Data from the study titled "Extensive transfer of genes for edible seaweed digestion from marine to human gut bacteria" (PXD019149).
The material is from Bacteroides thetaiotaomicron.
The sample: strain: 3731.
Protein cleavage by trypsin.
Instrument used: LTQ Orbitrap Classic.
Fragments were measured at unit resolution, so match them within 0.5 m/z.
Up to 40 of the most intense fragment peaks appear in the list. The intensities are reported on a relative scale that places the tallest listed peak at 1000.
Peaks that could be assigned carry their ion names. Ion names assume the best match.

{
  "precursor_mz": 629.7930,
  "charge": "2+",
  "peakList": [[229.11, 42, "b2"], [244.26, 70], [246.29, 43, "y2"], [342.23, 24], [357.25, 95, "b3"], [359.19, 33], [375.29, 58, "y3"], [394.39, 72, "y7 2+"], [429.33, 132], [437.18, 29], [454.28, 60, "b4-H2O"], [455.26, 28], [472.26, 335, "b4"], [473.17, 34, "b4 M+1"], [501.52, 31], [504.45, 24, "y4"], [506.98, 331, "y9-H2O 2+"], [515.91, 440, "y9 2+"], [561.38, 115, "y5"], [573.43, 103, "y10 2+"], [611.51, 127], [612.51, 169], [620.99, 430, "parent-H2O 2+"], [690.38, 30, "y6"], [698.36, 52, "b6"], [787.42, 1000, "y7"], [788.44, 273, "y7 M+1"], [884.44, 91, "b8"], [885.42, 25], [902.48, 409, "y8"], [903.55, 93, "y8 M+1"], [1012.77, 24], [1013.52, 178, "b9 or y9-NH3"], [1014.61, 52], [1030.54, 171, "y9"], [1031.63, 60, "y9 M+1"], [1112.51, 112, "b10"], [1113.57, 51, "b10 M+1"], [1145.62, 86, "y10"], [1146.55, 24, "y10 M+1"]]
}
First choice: IDQDPEGEEVK [99%]
Precursor error: -0.8 ppm
Bond coverage: 10 of 10
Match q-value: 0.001